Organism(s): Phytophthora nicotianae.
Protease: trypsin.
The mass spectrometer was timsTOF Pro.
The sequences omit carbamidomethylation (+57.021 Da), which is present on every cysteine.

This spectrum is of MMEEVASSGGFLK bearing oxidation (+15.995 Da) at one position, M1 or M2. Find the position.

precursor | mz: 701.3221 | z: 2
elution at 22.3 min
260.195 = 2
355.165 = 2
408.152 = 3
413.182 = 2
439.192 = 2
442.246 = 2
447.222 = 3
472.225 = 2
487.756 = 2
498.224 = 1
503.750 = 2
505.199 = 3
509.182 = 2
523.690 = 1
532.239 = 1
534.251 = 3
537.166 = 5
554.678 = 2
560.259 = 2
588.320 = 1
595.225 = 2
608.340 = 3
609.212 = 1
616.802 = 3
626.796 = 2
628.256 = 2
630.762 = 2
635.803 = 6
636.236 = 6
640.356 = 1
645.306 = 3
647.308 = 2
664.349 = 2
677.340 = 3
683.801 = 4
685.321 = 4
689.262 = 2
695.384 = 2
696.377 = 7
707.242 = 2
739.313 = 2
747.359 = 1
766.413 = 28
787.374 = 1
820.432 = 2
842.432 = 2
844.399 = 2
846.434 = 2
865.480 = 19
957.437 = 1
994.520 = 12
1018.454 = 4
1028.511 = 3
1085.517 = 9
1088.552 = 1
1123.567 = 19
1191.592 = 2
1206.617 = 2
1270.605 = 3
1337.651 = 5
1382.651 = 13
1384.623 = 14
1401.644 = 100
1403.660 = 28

The location is M2: MM(+15.99)EEVASSGGFLK. The signal assigned to y12 2+ at 635.803 and y12 at 1270.605 is compatible with M2 and not with M1.

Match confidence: secure
What each peak is: 260.195 -> y2; 608.340 -> y6; 695.384 -> y7; 766.413 -> y8; 865.480 -> y9; 994.520 -> y10; 1123.567 -> y11; 1270.605 -> y12; 635.803 -> y12 2+; 537.166 -> b4; 636.236 -> b5; 626.796 -> y12-H2O 2+; 689.262 -> b6-H2O; 1401.644 -> prec; 505.199 -> int(M(+15.99)EEV)